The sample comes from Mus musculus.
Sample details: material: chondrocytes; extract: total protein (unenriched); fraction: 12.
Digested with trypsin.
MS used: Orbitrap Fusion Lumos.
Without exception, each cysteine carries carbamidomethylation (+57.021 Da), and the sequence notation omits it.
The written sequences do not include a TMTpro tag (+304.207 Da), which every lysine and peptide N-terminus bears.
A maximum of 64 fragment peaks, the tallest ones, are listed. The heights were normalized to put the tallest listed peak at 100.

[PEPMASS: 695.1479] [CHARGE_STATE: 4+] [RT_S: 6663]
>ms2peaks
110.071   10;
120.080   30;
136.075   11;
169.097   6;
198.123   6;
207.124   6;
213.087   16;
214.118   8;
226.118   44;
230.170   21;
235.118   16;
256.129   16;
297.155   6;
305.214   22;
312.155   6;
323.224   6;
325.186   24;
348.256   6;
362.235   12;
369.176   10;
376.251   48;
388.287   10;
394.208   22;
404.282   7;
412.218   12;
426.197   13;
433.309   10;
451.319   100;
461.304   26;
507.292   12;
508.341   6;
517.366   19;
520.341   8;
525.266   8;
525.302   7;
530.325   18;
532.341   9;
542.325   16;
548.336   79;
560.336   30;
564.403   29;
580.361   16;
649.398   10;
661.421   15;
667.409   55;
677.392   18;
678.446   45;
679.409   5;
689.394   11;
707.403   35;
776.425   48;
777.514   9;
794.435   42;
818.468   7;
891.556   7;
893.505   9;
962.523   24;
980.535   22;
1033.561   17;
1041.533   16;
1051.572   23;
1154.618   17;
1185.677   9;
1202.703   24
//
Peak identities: 451.319 = y1 +K, 564.403 = y2 +L, 678.446 = y3 +N, 777.514 = y4 +V, 891.556 = y5 +N, 1202.703 = y8 +PDV, 376.251 = b1 +A, 560.336 = b3 +PS, 707.403 = b4 +F, 794.435 = b5 +S, 893.505 = b6 +V, 980.535 = b7 +S, 1051.572 = b8 +A, 433.309 = y1-H2O, 661.421 = y3-NH3, 1185.677 = y8-NH3, 649.398 = y9-H2O^2, 542.325 = b3-H2O, 689.394 = b4-H2O, 776.425 = b5-H2O, 962.523 = b7-H2O, 1033.561 = b8-H2O, 348.256 = a1, 532.341 = a3, 679.409 = a4, 169.097 = int AP, 198.123 = int PQ-CO, 213.087 = int PD, 214.118 = int VN, 226.118 = int PQ, 256.129 = int SAP, 297.155 = int APQ, 312.155 = int PDV, 325.186 = int PQV, 412.218 = int PQVS, 426.197 = int PDVN, 525.266 = int PDVNV, 525.302 = int PQVSI, 120.080 = immonium F, 305.214 = intact tag
Possible peptides: {"APSFSVSAPQVSIPDVNVNLK": "99%"}
PTMs: only the fixed ones
Monoisotopic mass: 2776.5620 Da
Precursor mass error: +0.2 ppm
Explained intensity: 66%
Bonds covered: 13 of 20
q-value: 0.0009
Observed mass: 2776.562 Da